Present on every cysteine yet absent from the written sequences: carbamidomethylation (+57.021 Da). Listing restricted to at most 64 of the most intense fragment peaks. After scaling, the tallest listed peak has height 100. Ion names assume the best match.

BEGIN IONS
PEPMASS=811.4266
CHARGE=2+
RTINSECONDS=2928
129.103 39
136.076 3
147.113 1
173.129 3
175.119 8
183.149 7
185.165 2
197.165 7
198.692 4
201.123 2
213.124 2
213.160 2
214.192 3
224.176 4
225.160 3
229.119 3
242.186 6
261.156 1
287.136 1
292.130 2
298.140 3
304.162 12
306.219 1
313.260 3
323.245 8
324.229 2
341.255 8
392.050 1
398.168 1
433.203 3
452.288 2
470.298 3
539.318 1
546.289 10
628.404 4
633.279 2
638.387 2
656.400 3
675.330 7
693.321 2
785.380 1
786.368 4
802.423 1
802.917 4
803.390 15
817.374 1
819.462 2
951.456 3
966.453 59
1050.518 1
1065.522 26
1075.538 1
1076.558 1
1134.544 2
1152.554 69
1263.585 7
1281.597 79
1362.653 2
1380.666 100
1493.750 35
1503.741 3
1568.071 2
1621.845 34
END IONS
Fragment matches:
| m/z | ion |
|---|---|
| 1380.67 | y11 |
| 1281.60 | y10 |
| 1152.55 | y9 |
| 966.45 | y7 |
| 1493.75 | y12 |
| 1621.85 | p |
| 1065.52 | y8 |
| 803.39 | y6 |
| 304.16 | y2 |
| 546.29 | y4 |
| 323.25 | b3-H2O |
| 341.26 | b3 |
| 175.12 | y1 |
| 1263.59 | y10-H2O |
| 675.33 | y5 |
| 242.19 | b2 |
| 802.92 | p-NH3^2 |
| 786.37 | y6-NH3 |
| 224.18 | b2-H2O |
| 628.40 | a6 |
| 313.26 | a3 |
| 433.20 | y3 |
| 136.08 | immonium Y |
| 225.16 | b2-NH3 |
| 656.40 | b6 |
| 214.19 | a2 |
| 470.30 | b4 |
| 229.12 | int(VE) |
| 185.17 | int(LV-CO) |
| 1134.54 | y9-H2O |
| 819.46 | b7 |
| 1362.65 | y11-H2O |
| 324.23 | b3-NH3 |
| 201.12 | int(VE-CO) |
| 452.29 | b4-H2O |
| 213.16 | int(LV) |
| 638.39 | b6-H2O |
| 292.13 | int(YQ) |
| 785.38 | y6-H2O |
| 539.32 | b5-H2O |
| 802.42 | p-H2O^2 |
| 1076.56 | b9 |
| 287.14 | y2-NH3 |
Top candidate: KLVESVYQELEER
Probability correct: 99%
Elemental formula: C71H116N18O25
Matched intensity: 86%
Cleavages seen: 12 of 12
Protein match: Phosphoenolpyruvate-protein phosphotransferase (ptsI, A0A0B7GSZ7)
Observed mass: 1620.839 Da
Order not fixed by the main ion series: none

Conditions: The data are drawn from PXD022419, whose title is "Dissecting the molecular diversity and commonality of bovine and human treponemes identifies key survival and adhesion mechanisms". Sample details: organism: Treponema phagedenis; material: cell pellet. Protein cleavage by trypsin. Mass spectrometer: Q Exactive.